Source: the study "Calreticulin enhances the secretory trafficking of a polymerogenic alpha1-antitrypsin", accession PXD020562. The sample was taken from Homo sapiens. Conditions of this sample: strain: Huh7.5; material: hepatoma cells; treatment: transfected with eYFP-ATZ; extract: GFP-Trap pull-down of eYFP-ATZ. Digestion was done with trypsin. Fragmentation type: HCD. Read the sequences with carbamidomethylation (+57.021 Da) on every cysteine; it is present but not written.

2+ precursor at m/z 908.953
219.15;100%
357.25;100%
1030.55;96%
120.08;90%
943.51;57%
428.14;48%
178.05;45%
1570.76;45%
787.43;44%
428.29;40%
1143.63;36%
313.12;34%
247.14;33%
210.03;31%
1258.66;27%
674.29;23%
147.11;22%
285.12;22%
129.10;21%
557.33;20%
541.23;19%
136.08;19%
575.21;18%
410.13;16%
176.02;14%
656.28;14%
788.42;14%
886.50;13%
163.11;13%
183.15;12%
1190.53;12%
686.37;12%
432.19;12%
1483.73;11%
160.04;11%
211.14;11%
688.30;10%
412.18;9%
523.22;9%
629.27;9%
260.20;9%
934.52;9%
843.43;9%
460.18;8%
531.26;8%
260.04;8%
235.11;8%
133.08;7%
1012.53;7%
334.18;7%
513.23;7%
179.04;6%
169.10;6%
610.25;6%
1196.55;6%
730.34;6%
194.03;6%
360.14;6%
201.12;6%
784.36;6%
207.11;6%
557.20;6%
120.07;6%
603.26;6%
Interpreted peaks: 147.11: y1, 260.20: y2, 357.25: y3, 428.29: y4, 557.33: y5, 686.37: y6, 787.43: y7, 886.50: y8, 943.51: y9, 1030.55: y10, 1143.63: y11, 1258.66: y12, 1483.73: y15, 1570.76: y16, 247.14: b2, 334.18: b3, 674.29: b7, 129.10: y1-H2O, 1012.53: y10-H2O, 219.15: a2, 169.10: internal-AP, 183.15: internal-PL-CO, 201.12: internal-LS, 207.11: internal-FS-CO, 211.14: internal-PL, 235.11: internal-FS, 313.12: internal-SN(-nh3)GA, 360.14: internal-TEE, 120.08: imm(F)
Interpretation: VFSN(-nh3)GADLSGVTEEAPLK
Probability: 0.70
Observed mass: 1815.891 Da